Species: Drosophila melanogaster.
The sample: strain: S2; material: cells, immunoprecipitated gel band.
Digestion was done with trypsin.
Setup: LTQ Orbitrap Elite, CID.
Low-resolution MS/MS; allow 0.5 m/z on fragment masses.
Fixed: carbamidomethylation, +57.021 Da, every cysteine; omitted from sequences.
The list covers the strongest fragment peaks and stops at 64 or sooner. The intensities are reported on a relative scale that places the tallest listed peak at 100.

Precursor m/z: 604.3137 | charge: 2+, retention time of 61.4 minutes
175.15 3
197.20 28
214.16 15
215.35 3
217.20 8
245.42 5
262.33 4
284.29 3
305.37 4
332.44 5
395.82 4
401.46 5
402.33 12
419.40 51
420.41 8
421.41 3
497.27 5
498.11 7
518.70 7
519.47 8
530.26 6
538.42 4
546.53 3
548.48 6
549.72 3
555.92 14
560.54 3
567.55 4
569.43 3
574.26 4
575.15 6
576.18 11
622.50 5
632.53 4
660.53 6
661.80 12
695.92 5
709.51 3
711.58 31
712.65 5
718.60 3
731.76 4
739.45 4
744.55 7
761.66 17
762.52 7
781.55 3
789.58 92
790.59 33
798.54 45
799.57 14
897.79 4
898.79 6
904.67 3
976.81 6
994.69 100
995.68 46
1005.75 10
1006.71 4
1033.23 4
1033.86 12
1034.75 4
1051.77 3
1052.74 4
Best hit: GRPVSYEPFR
Confidence in the match: 99%
Modifications: none
Share of listed intensity explained: 74%
Bond coverage: 7 of 9
From protein: Period circadian protein (per, P07663)
Residues: 330-339
Fragment matches:
175.15: y1
419.40: y3
548.48: y4
711.58: y5
798.54: y6
994.69: y8
576.18: y9 2+
214.16: b2
660.53: b6
789.58: b7
1033.86: b9
305.37: y2-NH3
401.46: y3-H2O
402.33: y3-NH3
781.55: y6-NH3
197.20: b2-NH3
632.53: a6
761.66: a7
1005.75: a9
420.41: y3 13C
712.65: y5 13C
790.59: b7 13C
799.57: y6 13C
995.68: y8 13C
1034.75: b9 13C